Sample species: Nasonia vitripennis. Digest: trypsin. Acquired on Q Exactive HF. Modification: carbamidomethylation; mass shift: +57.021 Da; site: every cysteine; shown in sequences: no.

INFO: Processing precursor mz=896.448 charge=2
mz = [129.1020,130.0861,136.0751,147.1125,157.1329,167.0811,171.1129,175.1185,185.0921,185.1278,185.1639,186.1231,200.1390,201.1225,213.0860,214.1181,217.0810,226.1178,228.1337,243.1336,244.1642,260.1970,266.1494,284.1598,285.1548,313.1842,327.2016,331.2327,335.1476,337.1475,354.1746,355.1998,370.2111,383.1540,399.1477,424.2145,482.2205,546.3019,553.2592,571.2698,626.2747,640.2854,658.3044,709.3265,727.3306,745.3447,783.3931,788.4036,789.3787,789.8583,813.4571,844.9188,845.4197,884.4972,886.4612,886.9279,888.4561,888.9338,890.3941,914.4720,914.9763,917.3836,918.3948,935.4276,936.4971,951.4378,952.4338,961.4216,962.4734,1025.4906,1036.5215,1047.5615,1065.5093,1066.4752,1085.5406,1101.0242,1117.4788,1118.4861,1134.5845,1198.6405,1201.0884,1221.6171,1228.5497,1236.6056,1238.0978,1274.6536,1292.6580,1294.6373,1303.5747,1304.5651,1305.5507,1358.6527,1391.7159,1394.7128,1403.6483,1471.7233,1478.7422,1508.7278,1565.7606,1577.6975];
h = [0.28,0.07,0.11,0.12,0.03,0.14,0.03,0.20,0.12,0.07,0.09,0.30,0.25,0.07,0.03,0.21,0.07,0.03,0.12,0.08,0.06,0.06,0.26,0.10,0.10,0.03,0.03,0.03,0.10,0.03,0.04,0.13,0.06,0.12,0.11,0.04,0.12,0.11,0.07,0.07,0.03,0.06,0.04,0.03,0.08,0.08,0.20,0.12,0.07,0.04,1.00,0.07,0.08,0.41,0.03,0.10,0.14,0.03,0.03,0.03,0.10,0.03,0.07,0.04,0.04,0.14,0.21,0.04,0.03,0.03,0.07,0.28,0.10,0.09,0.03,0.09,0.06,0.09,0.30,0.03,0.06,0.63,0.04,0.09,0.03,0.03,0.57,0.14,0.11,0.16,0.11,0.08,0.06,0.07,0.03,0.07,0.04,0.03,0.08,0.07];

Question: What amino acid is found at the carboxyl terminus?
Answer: Arginine, i.e. R.

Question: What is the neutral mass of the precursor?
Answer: Result 1790.881 Da; calc: (m/z − 1.00728) × 2.

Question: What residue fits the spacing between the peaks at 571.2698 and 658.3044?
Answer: The gap is 87.0346, which matches serine (S), residue mass 87.0320.

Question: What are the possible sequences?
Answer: {"DTPSVASSYAPGLGQSVR": "confident, 99%"}

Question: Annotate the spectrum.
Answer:
- y1, 175.1185
- y5, 546.3019
- y8, 813.4571
- y9, 884.4972
- y10, 1047.5615
- y11, 1134.5845
- y12, 1221.6171
- y13, 1292.6580
- y14, 1391.7159
- y15, 1478.7422
- y16++, 788.4036
- b2, 217.0810
- b6, 571.2698
- b7, 658.3044
- b8, 745.3447
- y13-H2O, 1274.6536
- b4-H2O, 383.1540
- b5-H2O, 482.2205
- b6-H2O, 553.2592
- b7-H2O, 640.2854
- b8-H2O, 727.3306
- b9-H2O, 890.3941
- b10-H2O, 961.4216
- internal PS-H2O, 167.0811
- internal VA, 171.1129
- internal PS, 185.0921
- internal APG, 226.1178
- internal GLG, 228.1337
- internal PSV-H2O, 266.1494
- internal PSV, 284.1598
- internal PSVA, 355.1998
- Imm-Y, 136.0751

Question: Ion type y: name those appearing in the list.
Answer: y1, y5, y8, y9, y10, y11, y12, y13, y14, y15 and y16.

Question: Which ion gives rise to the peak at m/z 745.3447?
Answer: m/z 745.3447, ion b8, the first 8 residues (DTPSVASS), charge 1+.

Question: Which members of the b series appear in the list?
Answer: b2, b6, b7 and b8.